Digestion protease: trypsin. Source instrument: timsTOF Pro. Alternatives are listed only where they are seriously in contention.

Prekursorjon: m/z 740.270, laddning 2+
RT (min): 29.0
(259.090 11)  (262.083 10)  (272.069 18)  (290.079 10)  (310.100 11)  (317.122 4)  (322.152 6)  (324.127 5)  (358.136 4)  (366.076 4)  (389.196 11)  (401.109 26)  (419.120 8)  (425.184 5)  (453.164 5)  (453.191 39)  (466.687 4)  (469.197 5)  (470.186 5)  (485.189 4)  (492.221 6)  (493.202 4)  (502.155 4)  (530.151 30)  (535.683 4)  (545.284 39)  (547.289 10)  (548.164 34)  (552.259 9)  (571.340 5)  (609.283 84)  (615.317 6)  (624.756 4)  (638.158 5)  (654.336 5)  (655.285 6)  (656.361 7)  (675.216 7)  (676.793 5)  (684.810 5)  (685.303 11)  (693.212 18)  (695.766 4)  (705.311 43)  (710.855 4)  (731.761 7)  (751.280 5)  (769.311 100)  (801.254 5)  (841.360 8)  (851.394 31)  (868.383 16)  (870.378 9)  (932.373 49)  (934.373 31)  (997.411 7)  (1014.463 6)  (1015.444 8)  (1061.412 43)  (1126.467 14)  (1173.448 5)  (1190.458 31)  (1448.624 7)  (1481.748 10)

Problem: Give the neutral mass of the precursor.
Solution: M = (m/z − 1.00728) × 2 = 1478.525 Da.

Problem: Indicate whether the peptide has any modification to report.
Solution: Yes, as follows: carbamidomethylation on C2, carbamidomethylation on C6 and oxidation on M10.

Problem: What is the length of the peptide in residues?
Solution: Its length is 11 residues.

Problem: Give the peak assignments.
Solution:
y2	322.152
y3	453.191
y4	552.259
y5	609.283
y6	769.311
y7	932.373
y7++	466.687
y8	1061.412
y9	1190.458
b2	290.079
b3	419.120
b4	548.164
y3-CH4SO	389.196
y5-CH4SO	545.284
y6-CH4SO	705.311
y8-CH4SO	997.411
b2-H2O	272.069
b3-H2O	401.109
b4-H2O	530.151
b5-H2O	693.212
a2	262.083
prec-NH3++	731.761
EE internal	259.090

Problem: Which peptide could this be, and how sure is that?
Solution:
* EC[Carbamidomethyl]EEYC[Carbamidomethyl]GVMM[Oxidation]R | 90%
* EC[Carbamidomethyl]EEYC[Carbamidomethyl]GVM[Oxidation]MR | 5%
The fragments leave the site open.

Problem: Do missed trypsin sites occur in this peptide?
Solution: Missed sites: 0.

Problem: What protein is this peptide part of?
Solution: Protein AMBP (ambp, A0A6P6KS87, Carassius auratus), residues 329 to 339 (shared; other genes: 5).

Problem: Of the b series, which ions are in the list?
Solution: b2, b3 and b4.